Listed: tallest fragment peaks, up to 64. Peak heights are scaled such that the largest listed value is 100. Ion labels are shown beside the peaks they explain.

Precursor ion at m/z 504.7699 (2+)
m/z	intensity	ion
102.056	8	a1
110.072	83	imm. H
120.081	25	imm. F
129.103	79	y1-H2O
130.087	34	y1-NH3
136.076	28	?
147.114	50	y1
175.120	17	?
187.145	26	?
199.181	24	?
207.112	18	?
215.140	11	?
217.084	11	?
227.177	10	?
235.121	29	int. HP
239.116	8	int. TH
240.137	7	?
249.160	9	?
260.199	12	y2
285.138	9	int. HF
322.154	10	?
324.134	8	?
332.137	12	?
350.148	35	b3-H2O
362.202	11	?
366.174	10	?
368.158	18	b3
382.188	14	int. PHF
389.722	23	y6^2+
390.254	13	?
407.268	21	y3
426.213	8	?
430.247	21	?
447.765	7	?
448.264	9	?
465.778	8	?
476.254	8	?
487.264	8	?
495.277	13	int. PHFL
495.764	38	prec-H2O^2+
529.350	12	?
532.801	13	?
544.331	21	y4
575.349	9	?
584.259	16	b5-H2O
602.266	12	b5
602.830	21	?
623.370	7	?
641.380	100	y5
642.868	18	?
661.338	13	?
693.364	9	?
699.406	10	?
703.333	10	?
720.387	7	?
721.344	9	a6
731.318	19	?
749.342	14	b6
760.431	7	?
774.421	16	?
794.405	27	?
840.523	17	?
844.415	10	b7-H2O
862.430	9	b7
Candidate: ETHPHFLK (near certain, 99%)
Theoretical neutral mass: 1007.5189 Da
Error: +6.3 ppm
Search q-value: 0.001
Source protein: Protein FixC (DEACI_2543, A0A8S0VXG4)
Peptide ends: one end was not made by the enzyme

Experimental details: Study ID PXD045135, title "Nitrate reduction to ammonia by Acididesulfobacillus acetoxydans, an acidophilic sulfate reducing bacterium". Sample species: Acididesulfobacillus acetoxydans. The sample: strain: DSM 29876; material: cells; medium: anoxic basal medium with glycerol and yeast extract; time: mid-exponential phase; treatment: nitrate as electron acceptor (20 mM nitrate). Digest: trypsin. Acquisition: HCD on Orbitrap Exploris 480.